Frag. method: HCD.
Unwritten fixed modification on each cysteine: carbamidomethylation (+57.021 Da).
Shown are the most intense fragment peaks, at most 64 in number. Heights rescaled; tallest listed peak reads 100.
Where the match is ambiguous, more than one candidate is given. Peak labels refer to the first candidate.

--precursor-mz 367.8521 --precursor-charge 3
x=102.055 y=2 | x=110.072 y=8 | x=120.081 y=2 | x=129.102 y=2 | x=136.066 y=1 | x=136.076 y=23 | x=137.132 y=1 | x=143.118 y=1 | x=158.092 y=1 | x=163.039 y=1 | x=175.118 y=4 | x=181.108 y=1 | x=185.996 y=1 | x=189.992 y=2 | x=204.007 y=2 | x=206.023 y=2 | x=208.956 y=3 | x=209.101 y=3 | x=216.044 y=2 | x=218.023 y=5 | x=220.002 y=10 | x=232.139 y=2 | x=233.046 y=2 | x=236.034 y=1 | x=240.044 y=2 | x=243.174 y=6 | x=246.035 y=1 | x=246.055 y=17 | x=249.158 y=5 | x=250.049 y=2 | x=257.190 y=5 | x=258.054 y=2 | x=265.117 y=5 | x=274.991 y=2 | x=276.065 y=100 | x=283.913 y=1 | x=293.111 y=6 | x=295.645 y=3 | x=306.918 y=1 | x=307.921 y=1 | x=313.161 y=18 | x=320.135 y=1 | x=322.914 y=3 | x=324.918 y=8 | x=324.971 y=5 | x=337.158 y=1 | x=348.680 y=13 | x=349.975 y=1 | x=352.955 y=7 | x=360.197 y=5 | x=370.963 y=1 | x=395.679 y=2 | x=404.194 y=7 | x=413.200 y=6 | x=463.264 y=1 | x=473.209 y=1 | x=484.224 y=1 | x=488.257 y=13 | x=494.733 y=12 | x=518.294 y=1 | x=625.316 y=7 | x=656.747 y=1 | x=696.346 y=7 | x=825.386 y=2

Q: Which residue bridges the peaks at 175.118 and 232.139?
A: Peak-to-peak difference 57.021; matches glycine (G), residue mass 57.021.

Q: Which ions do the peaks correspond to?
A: 175.118: y1 +R; 232.139: y2 +G; 360.197: y3 +Q; 488.257: y4 +Q; 625.316: y5 +H; 313.161: y5²⁺; 696.346: y6 +A; 348.680: y6²⁺; 825.386: y7 +E; 413.200: y7²⁺; 494.733: y8²⁺ +Y; 158.092: y1-NH3; 404.194: y7-H2O²⁺; 249.158: a2; 337.158: internal AHQ; 102.055: E immonium; 110.072: H immonium; 136.076: Y immonium

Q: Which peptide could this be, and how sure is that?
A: IYEAHQQGR 99%

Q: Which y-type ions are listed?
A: y1, y2, y3, y4, y5, y6, y7 and y8.

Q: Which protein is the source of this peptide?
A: Marginal zone B- and B1-cell-specific protein (MZB1, Q8WU39), residues 155 to 163.

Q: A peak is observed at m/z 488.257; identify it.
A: mz=488.257; ion=y4; description=the last 4 residues (QQGR), charge 1+